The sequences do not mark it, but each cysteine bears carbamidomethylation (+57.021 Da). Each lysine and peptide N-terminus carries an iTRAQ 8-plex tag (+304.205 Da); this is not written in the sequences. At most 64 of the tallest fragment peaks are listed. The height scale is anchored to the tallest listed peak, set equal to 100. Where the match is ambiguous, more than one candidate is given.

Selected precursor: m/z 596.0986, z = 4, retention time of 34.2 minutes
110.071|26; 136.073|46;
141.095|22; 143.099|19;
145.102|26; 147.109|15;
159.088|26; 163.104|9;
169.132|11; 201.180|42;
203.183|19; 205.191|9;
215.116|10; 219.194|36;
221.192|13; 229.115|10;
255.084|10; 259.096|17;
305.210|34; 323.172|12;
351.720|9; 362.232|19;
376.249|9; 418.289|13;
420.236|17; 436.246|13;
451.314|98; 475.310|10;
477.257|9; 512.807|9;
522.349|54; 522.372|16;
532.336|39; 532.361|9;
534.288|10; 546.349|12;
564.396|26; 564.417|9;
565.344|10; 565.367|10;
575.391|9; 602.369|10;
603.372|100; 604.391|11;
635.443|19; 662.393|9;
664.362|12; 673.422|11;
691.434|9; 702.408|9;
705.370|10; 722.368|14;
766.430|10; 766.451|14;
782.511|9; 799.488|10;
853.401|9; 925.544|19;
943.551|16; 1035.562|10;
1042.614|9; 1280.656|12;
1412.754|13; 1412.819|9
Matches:
1. GLGAPVGSVIVGSNSFIAK (confidence 0.99)
Mass error: -12.0 ppm; Explained intensity: 37%; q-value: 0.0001; Source protein: low-specificity L-threonine aldolase (Ahy_A06g027566, A0A445CP33); Protein positions: 208-226
Fragment ions:
b4 603.37
y1 451.31
y2 522.35
b3 532.34
whole tag 305.21
y16++ 925.54
b1 362.23
y3 635.44
b8 943.55
b6 799.49
b2 475.31
b9 1042.61
y4 782.51

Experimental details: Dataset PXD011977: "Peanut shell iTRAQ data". The sample originates from Arachis hypogaea. The protease used was trypsin. Mass spectrometer used: TripleTOF 5600.